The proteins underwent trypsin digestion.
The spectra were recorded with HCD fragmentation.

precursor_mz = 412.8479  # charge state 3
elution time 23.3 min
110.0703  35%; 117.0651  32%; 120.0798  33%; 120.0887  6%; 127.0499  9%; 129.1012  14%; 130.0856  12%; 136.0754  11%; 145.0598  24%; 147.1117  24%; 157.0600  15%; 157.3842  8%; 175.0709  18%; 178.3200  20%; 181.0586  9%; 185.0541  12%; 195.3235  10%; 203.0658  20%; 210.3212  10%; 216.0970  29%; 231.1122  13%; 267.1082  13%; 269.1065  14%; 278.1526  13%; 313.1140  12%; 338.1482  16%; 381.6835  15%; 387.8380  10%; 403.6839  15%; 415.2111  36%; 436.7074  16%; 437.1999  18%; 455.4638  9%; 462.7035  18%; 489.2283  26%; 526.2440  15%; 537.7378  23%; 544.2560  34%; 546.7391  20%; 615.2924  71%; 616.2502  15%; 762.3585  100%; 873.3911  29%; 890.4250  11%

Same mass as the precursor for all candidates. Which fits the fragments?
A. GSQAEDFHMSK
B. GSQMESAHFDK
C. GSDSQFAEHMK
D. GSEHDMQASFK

GSDSQFAEHMK, candidate C. b and y ions that find a matching peak: 3 for A, 3 for B, 11 for C and 3 for D.

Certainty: high, 99%
Identified fragments: {"imm(H)": 110.0703, "a2": 117.0651, "imm(F)": 120.0798, "b2-H2O": 127.0499, "y1-H2O": 129.1012, "y1-NH3": 130.0856, "b2": 145.0598, "y1": 147.1117, "internal-SD-CO": 175.0709, "internal-SD-H2O": 185.0541, "internal-SD": 203.0658, "internal-SQ": 216.0970, "internal-EH": 267.1082, "internal-HM": 269.1065, "y2": 278.1526, "y6++": 381.6835, "y3": 415.2111, "y7-H2O++": 436.7074, "y7-NH3++": 437.1999, "y8++": 489.2283, "y4-H2O": 526.2440, "y9-H2O++": 537.7378, "y4": 544.2560, "y9++": 546.7391, "y5": 615.2924, "y6": 762.3585, "y7-NH3": 873.3911, "y7": 890.4250}